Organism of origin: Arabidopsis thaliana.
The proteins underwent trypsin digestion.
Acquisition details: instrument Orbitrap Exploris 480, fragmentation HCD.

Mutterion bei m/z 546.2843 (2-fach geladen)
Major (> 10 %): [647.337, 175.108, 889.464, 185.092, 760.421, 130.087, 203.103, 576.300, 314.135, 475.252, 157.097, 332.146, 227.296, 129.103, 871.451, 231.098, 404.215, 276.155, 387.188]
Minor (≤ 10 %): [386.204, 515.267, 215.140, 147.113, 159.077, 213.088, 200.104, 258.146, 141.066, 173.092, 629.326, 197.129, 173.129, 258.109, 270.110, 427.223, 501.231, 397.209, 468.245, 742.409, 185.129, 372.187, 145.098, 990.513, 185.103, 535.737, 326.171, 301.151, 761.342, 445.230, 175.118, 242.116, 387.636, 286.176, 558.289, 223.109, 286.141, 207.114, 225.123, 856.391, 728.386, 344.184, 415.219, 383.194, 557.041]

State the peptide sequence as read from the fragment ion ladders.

The neutral mass of the precursor (m/z 546.2843, 2+) is 1090.554 Da.

Take water plus a proton (19.018) as the start and read the y series from the C-terminus:
y1 147.113: +128.095 = K
y2 276.155: +129.042 = E
y3 404.215: +128.060 = Q
y4 475.252: +71.037 = A
y5 576.300: +101.048 = T
y6 647.337: +71.037 = A
y7 760.421: +113.084 = L/I
y8 889.464: +129.043 = E
y9 990.513: +101.049 = T
Final y -> MH+: 101.05 = T

b series, read from the N-terminus, starting from a proton (1.007):
b2 203.103: +202.096 = a mass that would fit A + M, or T + T
b3 332.146: +129.043 = E
b4 445.230: +113.084 = L/I

The peptide TTELATAQEK is the match, with a theoretical mass of 1090.551 Da. Telling L from I takes more than these masses.

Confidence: 99%
Identified fragments:
129.103  y1-H2O
130.087  y1-NH3
145.098  internal AT-CO
147.113  y1
173.092  internal AT
175.108  a2
185.092  b2-H2O
185.129  internal LA
200.104  internal AQ
203.103  b2
213.088  internal TE-H2O
231.098  internal TE
258.109  internal QE
258.146  y2-H2O
276.155  y2
286.176  internal LAT
301.151  internal TAQ
314.135  b3-H2O
326.171  internal TEL-H2O
332.146  b3
344.184  internal TEL
372.187  internal ATAQ
386.204  y3-H2O
387.188  y3-NH3
404.215  y3
415.219  internal TELA
427.223  b4-H2O
445.230  b4
475.252  y4
558.289  y5-H2O
576.300  y5
629.326  y6-H2O
647.337  y6
742.409  y7-H2O
760.421  y7
871.451  y8-H2O
889.464  y8
990.513  y9